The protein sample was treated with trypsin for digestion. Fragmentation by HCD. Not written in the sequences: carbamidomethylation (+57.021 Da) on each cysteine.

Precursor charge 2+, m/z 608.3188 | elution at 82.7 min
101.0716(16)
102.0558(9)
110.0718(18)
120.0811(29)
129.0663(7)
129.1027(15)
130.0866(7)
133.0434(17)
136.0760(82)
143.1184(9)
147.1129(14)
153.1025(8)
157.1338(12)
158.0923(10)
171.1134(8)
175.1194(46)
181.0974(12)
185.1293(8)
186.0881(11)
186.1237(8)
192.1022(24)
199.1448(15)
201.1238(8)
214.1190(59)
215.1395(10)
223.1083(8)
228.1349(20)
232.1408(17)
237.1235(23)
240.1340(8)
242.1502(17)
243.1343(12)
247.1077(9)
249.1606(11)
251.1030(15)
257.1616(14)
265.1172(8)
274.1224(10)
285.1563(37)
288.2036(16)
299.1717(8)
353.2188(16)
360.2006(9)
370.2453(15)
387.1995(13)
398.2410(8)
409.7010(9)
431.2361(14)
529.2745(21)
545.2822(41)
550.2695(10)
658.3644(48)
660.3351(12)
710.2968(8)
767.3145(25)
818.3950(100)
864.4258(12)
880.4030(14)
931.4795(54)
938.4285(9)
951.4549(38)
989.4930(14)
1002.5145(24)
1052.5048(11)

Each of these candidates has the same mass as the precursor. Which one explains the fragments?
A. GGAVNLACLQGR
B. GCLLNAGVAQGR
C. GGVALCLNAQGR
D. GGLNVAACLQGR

The answer is C, GGVALCLNAQGR.

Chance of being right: 99%
Assignments: 818.3950 (y7) | 214.1190 (b3) | 931.4795 (y8) | 658.3644 (y6) | 175.1194 (y1) | 545.2822 (y5) | 285.1563 (b4) | 1002.5145 (y9) | 228.1349 (internal GVA) | 133.0434 (imm. C(cam)) | 232.1408 (y2) | 101.0716 (imm. Q) | 370.2453 (a5) | 431.2361 (y4) | 257.1616 (a4) | 158.0923 (y1-NH3) | 409.7010 (y7++) | 360.2006 (y3) | 299.1717 (internal LNA) | 186.1237 (a3) | 398.2410 (b5)